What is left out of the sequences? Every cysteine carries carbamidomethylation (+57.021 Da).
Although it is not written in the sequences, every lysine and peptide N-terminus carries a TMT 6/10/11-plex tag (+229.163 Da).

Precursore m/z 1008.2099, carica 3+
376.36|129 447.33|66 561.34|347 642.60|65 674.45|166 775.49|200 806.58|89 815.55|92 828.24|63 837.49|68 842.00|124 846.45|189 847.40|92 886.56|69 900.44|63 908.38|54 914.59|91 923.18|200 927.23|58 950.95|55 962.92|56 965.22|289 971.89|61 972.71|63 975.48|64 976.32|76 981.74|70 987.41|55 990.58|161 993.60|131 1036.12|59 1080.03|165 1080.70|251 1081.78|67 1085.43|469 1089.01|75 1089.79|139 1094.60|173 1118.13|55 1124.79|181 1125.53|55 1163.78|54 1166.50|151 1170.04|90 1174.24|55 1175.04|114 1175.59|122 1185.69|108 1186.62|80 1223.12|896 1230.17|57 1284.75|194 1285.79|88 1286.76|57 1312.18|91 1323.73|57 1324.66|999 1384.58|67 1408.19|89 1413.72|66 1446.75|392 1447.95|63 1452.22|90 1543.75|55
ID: LVTVDEIGEVEESADITFATLNAK
How sure: 0.99
PTMs: only the fixed ones; Elemental formula: C128[13C]8H222N28[15N]2O46; Mass error: -2.8 ppm; Share of listed intensity explained: 57%; Bonds covered: 14 of 23; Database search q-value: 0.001; Measured neutral mass: 3021.608 Da; Residues the ladder does not order: L1-E6, I7-E9, E12-S13, A14-D15
Peak identities:
y1 376.36
y2 447.33
y3 561.34
y4 674.45
y5 775.49
b13-H2O++ 806.58
b13++ 815.55
b14-H2O++ 842.00
y6 846.45
y6 M+1 847.40
b6 886.56
b15++ 908.38
b16++ 965.22
y7 993.60
b18-H2O++ 1080.03
b18++ 1089.01
y8 1094.60
b19++ or y19-H2O++ 1124.79
b20++ 1175.59
b9 1185.69
b9 M+1 1186.62
b21-H2O++ 1223.12
b10 1284.75
b10 M+1 1285.79
b23++ 1324.66
b11 1413.72

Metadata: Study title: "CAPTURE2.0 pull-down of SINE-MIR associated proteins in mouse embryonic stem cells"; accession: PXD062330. This sample is of Mus musculus origin. Experimental condition: strain: embryonic stem cells; material: cells; extract: CAPTURE2.0 biotin pull-down (biotinylated dCas9 with MIR-targeting sgRNAs). Proteins were digested with trypsin. Setup: Orbitrap Eclipse, CID. MS2 resolution: low (0.5 m/z tolerance).